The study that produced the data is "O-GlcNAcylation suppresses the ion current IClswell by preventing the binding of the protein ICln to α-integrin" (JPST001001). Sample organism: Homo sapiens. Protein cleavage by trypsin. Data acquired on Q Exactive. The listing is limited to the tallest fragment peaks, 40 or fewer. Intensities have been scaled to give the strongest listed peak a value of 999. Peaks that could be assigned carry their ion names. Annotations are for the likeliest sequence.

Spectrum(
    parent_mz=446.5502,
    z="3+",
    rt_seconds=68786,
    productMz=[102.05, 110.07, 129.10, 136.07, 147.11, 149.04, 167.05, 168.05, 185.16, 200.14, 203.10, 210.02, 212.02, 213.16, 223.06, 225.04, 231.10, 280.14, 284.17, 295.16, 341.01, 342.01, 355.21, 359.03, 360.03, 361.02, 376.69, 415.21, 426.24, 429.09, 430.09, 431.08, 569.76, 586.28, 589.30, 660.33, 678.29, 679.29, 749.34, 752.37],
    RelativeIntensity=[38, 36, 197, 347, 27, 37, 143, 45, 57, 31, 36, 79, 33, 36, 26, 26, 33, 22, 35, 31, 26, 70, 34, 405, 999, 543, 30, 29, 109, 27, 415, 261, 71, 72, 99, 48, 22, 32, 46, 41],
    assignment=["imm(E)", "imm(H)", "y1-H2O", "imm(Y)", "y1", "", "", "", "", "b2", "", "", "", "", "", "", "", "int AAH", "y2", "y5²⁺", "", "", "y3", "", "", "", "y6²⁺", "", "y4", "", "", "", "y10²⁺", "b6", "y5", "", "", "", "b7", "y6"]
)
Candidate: AKADAEYYAAHK
Confidence: near certain
Lower-ranked matches: none close
Elemental formula: C60H88N16O19
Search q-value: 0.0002
Residues the ladder does not order: A1-K2, A3-E6